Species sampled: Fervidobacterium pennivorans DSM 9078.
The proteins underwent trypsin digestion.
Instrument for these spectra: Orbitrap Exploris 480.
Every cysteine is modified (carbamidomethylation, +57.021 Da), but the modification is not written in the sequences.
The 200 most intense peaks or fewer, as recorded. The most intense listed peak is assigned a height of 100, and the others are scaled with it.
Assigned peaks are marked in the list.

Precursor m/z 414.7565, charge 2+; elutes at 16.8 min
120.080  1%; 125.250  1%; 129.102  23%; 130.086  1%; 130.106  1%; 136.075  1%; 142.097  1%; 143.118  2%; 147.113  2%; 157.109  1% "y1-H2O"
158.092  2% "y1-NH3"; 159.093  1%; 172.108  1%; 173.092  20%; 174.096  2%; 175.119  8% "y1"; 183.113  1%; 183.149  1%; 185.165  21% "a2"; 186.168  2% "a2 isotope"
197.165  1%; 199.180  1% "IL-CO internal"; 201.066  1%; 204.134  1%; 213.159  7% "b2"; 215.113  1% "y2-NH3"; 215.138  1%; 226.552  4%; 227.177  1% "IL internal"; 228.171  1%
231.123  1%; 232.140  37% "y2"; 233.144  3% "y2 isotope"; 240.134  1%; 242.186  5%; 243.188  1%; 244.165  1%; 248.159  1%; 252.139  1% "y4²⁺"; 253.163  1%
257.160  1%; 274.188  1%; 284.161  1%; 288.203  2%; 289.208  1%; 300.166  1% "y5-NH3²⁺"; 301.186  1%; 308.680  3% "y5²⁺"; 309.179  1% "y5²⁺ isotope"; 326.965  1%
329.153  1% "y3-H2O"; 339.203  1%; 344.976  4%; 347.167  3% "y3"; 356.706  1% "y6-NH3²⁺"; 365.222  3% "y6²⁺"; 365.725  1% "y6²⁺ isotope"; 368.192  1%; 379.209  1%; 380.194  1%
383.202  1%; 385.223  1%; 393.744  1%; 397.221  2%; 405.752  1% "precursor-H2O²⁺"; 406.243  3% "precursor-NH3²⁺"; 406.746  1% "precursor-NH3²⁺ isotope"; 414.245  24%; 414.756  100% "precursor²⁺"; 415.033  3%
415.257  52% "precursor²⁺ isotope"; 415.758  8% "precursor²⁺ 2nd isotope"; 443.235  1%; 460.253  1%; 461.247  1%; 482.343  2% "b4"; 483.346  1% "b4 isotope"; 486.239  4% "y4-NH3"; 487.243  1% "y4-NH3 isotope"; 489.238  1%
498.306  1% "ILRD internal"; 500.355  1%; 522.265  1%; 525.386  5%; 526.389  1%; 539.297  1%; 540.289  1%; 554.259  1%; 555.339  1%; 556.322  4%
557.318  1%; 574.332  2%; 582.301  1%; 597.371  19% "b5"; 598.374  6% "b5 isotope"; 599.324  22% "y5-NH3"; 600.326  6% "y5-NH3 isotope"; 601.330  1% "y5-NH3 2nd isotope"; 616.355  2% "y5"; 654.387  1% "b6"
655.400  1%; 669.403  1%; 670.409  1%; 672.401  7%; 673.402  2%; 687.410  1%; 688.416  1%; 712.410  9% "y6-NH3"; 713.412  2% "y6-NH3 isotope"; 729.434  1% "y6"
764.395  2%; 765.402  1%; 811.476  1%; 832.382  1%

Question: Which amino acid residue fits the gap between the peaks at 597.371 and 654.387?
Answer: The two peaks differ by 57.016; this matches glycine (G), residue mass 57.021.

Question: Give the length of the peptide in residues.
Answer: Peptide length = 7 residues.

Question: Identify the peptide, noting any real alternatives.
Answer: VILRDGR, probability 0.99

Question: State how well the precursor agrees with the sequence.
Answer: The deviation from the calculated m/z of 414.7561 is +0.9 ppm.

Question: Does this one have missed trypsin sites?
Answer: Yes, 1: after R4.

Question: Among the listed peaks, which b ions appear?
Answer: b2, b4, b5 and b6.